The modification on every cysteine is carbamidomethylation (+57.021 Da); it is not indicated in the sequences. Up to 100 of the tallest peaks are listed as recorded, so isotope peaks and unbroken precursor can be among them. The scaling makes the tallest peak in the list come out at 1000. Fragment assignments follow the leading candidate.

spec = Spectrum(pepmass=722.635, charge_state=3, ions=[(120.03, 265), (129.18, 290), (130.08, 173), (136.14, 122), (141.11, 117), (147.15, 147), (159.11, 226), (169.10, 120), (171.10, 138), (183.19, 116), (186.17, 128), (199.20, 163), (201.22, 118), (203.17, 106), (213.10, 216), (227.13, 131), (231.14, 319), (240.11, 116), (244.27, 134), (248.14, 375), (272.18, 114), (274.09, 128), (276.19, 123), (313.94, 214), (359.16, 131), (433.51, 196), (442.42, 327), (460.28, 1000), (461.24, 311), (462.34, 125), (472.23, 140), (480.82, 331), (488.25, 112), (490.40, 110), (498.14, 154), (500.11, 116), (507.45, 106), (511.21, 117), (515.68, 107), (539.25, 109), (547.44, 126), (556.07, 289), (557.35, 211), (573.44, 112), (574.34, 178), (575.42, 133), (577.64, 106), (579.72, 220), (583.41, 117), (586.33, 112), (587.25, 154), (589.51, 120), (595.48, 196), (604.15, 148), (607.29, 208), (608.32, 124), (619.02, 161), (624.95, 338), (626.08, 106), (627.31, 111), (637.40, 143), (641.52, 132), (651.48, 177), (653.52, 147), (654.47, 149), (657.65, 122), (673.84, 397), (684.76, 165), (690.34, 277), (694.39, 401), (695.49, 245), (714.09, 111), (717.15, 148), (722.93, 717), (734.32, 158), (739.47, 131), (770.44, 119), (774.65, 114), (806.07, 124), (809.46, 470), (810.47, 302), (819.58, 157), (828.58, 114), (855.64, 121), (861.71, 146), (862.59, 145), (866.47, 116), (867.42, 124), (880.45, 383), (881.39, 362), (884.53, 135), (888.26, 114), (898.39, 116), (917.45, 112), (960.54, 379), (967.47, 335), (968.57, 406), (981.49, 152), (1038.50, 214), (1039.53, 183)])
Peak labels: 147.15 y1 +K | 460.28 y4 +PDT | 607.29 y5 +F | 694.39 y6 +S | 809.46 y7 +D | 880.45 y8 +A | 967.47 y9 +S | 1038.50 y10 +A | 276.19 b2 +QF | 898.39 b7 | 129.18 y1-H2O | 359.16 b3-H2O | 488.25 b4-NH3 | 574.34 b5-H3PO4 | 248.14 y2 or a2 | 120.03 immonium F | 461.24 y4+i | 810.47 y7+i
Proposed peptide: QFTQS[Phospho]PETEASADSFPDTK
Certainty: 80%
Alternatives: QFTQSPET[Phospho]EASADSFPDTK 15%
Positional isomers that this scan does not fully resolve.
Observed mass: 2164.883 Da

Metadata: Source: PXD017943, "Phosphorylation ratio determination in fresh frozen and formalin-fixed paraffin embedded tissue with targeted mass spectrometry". The sample comes from Homo sapiens. Sample details: material: formalin-fixed paraffin-embedded brain tissue; clinical group: glioblastoma multiforme. The mass spectrometer was Orbitrap Fusion Lumos. The fragment scans are low resolution (about ±0.5 m/z).